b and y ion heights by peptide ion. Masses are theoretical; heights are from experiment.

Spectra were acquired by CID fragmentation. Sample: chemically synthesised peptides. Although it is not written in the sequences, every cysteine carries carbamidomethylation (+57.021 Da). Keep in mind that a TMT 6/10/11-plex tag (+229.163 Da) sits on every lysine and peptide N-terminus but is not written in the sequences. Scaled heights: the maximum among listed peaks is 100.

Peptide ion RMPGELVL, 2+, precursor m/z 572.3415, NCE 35
BEGIN PEAKS
231.170[3.00] [y2]
336.197[2.00] [b4++]
344.254[3.00] [y3]
386.271[13.00] [b1]
400.718[40.99] [b5++]
457.260[52.98] [b6++]
473.297[12.00] [y4]
506.794[100.00] [b7++]
517.312[5.00] [b2]
627.371[5.00] [y6]
671.386[1.00] [b4]
758.412[2.00] [y7]
800.429[8.00] [b5]
913.513[21.00] [b6]
1012.581[3.00] [b7]
END PEAKS

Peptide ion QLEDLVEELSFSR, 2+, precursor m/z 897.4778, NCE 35
BEGIN PEAKS
358.229[16.00] [b1]
434.214[4.00] [y7++]
471.313[16.00] [b2]
483.748[2.00] [y8++]
496.251[6.00] [y4]
540.290[2.00] [y9++]
597.804[4.00] [y10++]
600.355[28.00] [b3]
609.336[30.00] [y5]
662.325[3.00] [y11++]
715.382[100.00] [b4]
718.867[7.00] [y12++]
738.378[34.01] [y6]
828.466[27.00] [b5]
867.421[26.00] [y7]
927.535[20.00] [b6]
966.489[11.00] [y8]
1056.578[34.01] [b7]
1079.573[93.02] [y9]
1185.620[27.00] [b8]
1194.600[27.00] [y10]
1298.704[10.00] [b9]
1323.643[24.00] [y11]
1385.736[7.00] [b10]
1436.727[20.00] [y12]
1532.805[6.00] [b11]
1619.837[6.00] [b12]
END PEAKS

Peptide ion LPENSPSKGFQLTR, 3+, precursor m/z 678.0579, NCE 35
BEGIN PEAKS
343.254[15.00] [b1]
539.832[1.00] [y7++]
569.350[5.00] [b3]
631.875[4.00] [y9++]
656.387[4.00] [b8++]
664.378[2.00] [y5]
683.393[2.00] [b4]
684.898[1.00] [b9++]
721.399[3.00] [y6]
732.412[16.00] [y11++]
758.432[4.00] [b10++]
770.425[3.00] [b5]
796.933[2.00] [y12++]
822.461[8.00] [b11++]
845.460[100.00] [y13++]
879.004[4.00] [b12++]
929.527[6.00] [b13++]
1262.742[1.00] [y9]
END PEAKS

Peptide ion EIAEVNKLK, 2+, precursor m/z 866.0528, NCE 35
BEGIN PEAKS
359.213[56.74] [b1]
376.276[89.21] [y1]
472.297[43.24] [b2]
480.834[10.81] [y4++]
489.360[32.42] [y2]
530.368[29.74] [y5++]
543.334[29.74] [b3]
594.889[8.11] [y6++]
621.877[24.33] [b7++]
630.408[13.51] [y7++]
672.377[100.00] [b4]
678.419[59.47] [b8++]
686.950[86.47] [y8++]
771.445[59.47] [b5]
846.618[45.95] [y3]
885.488[18.92] [b6]
960.661[70.26] [y4]
1059.729[56.74] [y5]
1188.772[37.84] [y6]
1242.746[35.13] [b7]
1259.809[83.79] [y7]
1355.830[97.31] [b8]
1372.893[48.66] [y8]
END PEAKS